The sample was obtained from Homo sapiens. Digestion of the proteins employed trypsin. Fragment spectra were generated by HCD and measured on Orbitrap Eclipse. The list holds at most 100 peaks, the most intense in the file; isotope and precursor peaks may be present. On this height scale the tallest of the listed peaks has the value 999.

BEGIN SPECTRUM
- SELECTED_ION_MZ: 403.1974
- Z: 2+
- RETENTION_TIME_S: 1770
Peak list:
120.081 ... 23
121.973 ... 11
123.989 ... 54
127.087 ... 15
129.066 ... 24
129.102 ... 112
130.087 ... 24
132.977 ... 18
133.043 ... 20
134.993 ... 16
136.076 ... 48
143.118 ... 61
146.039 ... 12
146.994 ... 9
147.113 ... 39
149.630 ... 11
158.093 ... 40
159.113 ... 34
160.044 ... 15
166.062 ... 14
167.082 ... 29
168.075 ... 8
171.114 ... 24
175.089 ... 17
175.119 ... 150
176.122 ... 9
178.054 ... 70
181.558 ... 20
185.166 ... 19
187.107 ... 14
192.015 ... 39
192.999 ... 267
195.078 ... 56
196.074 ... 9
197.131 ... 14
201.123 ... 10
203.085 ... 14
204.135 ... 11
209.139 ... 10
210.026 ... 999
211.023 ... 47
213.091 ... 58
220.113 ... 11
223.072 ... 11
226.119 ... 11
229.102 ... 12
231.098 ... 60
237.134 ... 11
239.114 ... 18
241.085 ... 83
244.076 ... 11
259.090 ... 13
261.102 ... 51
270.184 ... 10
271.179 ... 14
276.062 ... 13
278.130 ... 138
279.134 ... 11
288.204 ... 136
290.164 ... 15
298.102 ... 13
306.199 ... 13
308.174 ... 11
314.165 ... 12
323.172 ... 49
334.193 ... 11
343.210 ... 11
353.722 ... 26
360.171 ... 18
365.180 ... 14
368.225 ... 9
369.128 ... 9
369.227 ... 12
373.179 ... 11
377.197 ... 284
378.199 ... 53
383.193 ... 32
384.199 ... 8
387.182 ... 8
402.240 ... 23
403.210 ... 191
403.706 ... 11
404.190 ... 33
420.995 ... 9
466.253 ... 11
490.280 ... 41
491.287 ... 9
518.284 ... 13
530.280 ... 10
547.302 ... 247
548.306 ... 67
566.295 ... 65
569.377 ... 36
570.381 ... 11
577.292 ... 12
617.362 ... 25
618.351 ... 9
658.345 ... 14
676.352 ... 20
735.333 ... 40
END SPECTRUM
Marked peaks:
175.119 y1
278.130 y2
377.197 y3
490.280 y4
547.302 y5
676.352 y6
259.090 b2
158.093 y1-NH3
261.102 y2-NH3
360.171 y3-NH3
237.134 y4-NH3++
530.280 y5-NH3
658.345 y6-H2O
241.085 b2-H2O
298.102 b3-H2O
231.098 a2
270.184 internal GLV
176.122 y1 iso1
279.134 y2 iso1
378.199 y3 iso1
491.287 y4 iso1
548.306 y5 iso1
Peptide call: EEGLVCR (very high)
Chemical formula: C32H56N10O12S
Calculated mass: 804.3800 Da
From protein: Mucin-5AC (MUC5AC, P98088)
Taxon: Homo sapiens